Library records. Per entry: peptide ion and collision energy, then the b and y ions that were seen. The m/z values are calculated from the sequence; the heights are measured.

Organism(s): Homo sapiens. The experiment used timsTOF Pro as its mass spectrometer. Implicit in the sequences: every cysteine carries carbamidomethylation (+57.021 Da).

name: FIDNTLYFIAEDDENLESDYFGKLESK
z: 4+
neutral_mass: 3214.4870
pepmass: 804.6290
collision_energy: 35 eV
x: [363.187,376.187,476.271,587.293,591.277,604.366,651.814,661.388,704.361,765.378,808.456,867.425,944.926,1101.508,1173.579,1175.042]
i: [0.74,0.75,0.52,0.23,0.16,0.16,0.75,0.38,0.57,0.98,0.20,0.41,0.75,0.66,1.00,0.87]
ion: ["y3","b3","y4","y10++","b5","y5","y11++","y6","b6","y13++","y7","b7","y16++","y19++","y10","y20++"]

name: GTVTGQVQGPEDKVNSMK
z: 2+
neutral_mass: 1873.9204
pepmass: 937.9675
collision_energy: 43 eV
x: [258.145,278.153,359.193,365.185,416.214,479.228,544.273,578.297,643.341,706.392,771.400,821.419,828.421,1047.514,1104.535,1232.594,1331.662,1510.750]
i: [1.00,0.87,0.94,0.16,0.69,0.73,0.73,0.42,0.66,0.31,0.60,0.76,0.94,0.37,0.67,0.66,0.63,0.69]
ion: ["b3","y2","b4","y3","b5","y4","b6","y5","b7","y6","b8","y7","b9","y9","y10","y11","y12","b15"]

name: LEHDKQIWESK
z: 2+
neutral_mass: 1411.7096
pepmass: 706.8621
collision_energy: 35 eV
x: [234.145,380.193,495.220,549.267,662.351,751.373,864.457,918.504,1050.537,1179.579,1266.611]
i: [0.45,0.38,0.68,0.61,0.70,1.00,0.27,0.83,0.41,0.46,0.62]
ion: ["y2","b3","b4","y4","y5","b6","b7","y7","b8","b9","b10"]

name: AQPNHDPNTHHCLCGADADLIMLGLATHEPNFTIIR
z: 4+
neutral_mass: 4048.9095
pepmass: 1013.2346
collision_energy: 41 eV
x: [200.103,288.203,401.287,502.335,548.258,556.747,563.804,614.328,649.846,663.284,705.292,706.388,734.899,761.834,763.446,856.961,860.499,874.380,963.392,989.541,998.910,1056.424,1112.487,1112.966,1126.600]
i: [0.81,1.00,0.28,0.13,0.16,0.87,0.63,0.33,0.46,0.66,0.53,0.41,0.43,0.46,0.47,0.11,0.83,0.41,0.48,0.12,0.30,0.83,0.46,0.28,0.66]
ion: ["b2","y2","y3","y4","b5","b10++","y9++","y10++","y11++","b6","b12++","y12++","y13++","b13++","y6","y15++","y7","b8","b17++","y8","b18++","b19++","b10","b20++","y9"]

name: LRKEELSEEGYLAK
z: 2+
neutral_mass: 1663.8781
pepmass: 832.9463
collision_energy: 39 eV
x: [331.234,680.361,769.457,985.531,1171.595]
i: [0.74,0.66,1.00,0.84,0.61]
ion: ["y3","y6","b6","b8","b10"]

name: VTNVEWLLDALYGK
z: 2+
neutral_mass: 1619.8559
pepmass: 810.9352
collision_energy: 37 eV
x: [201.123,204.134,315.166,367.198,414.235,480.282,543.277,551.319,666.346,729.357,779.430,842.441,892.514,955.525,1070.552,1078.593,1207.636,1254.673,1420.747]
i: [0.25,0.56,0.36,0.58,0.62,0.26,0.09,0.42,0.57,0.18,1.00,0.14,0.32,0.25,0.23,0.84,0.42,0.19,0.15]
ion: ["b2","y2","b3","y3","b4","y4","b5","y5","y6","b6","y7","b7","y8","b8","b9","y9","y10","b11","y12"]

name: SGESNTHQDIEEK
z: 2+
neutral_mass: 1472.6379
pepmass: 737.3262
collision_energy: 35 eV
x: [274.103,276.155,361.135,475.178,518.282,576.226,633.309,713.285,761.368,841.344,898.427,956.370,999.474,1069.454,1113.517,1198.497,1200.549,1327.540,1329.592]
i: [0.74,0.73,0.51,0.50,0.13,0.77,0.69,0.44,0.67,0.41,0.62,0.55,1.00,0.33,0.82,0.58,0.13,0.27,0.14]
ion: ["b3","y2","b4","b5","y4","b6","y5","b7","y6","b8","y7","b9","y8","b10","y9","b11","y10","b12","y11"]

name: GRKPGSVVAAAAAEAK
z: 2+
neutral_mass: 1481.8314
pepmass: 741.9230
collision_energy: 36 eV
x: [218.150,342.225,347.193,418.230,489.267,560.304,682.399,702.378,781.468,801.446,852.505,923.542,994.579,1136.653,1265.696]
i: [0.43,0.12,1.00,0.56,0.56,0.24,0.13,0.31,0.39,0.77,0.86,0.61,0.45,0.12,0.14]
ion: ["y2","b3","y3","y4","y5","y6","b7","y8","b8","y9","b9","b10","b11","b13","b14"]